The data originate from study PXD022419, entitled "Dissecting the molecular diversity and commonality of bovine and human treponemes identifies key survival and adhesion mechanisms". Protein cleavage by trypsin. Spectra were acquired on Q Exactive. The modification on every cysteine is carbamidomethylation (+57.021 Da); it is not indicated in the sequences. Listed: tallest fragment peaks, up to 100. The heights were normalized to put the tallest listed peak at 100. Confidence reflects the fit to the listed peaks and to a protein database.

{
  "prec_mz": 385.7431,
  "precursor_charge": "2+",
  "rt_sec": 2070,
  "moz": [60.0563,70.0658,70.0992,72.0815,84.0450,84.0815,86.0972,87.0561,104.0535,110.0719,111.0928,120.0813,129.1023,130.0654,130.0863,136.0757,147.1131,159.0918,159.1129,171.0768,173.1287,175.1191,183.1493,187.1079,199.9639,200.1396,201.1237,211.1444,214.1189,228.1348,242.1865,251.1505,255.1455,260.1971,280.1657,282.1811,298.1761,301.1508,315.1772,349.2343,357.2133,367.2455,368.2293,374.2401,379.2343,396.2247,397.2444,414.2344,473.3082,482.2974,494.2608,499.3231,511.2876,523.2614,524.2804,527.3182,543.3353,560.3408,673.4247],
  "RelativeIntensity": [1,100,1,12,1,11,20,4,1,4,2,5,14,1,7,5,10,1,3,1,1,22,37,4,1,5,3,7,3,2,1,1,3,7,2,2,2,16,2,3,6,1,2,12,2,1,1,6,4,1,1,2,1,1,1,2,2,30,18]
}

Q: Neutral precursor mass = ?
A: By the relation M = (m/z − 1.00728) × 2, M is 769.472 Da.

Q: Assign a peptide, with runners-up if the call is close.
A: PLSVNLK
Conf.: very high, 99%

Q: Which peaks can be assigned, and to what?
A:
| m/z | ion |
|---|---|
| 147.11 | y1 |
| 260.20 | y2 |
| 374.24 | y3 |
| 473.31 | y4 |
| 560.34 | y5 |
| 673.42 | y6 |
| 211.14 | b2 |
| 298.18 | b3 |
| 397.24 | b4 |
| 511.29 | b5 |
| 129.10 | y1-H2O |
| 130.09 | y1-NH3 |
| 242.19 | y2-H2O |
| 357.21 | y3-NH3 |
| 280.17 | b3-H2O |
| 379.23 | b4-H2O |
| 494.26 | b5-NH3 |
| 183.15 | a2 |
| 159.11 | SV-CO internal |
| 173.13 | LS-CO internal |
| 187.11 | SV internal |
| 200.14 | NL-CO internal |
| 201.12 | LS internal |
| 214.12 | VN internal |
| 228.13 | NL internal |
| 301.15 | SVN internal |
| 414.23 | LSVN internal |
| 70.07 | immonium P |
| 72.08 | immonium V |
| 84.08 | immonium K-NH3 |
| 86.10 | immonium L/I |
| 87.06 | immonium N |

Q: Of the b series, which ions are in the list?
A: b2, b3, b4 and b5.

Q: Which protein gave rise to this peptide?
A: Dihydrofolate synthase/folylpolyglutamate synthase (FUT82_04600, A0AAE6ISB3, Treponema phagedenis), residues 264 to 270; it is shared, with other genes numbering 1.

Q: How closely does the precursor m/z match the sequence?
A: Calc. m/z 385.7422, error +2.4 ppm.

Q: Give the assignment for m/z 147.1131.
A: mz=147.1131; ion=y1; description=the last residue (K), charge 1+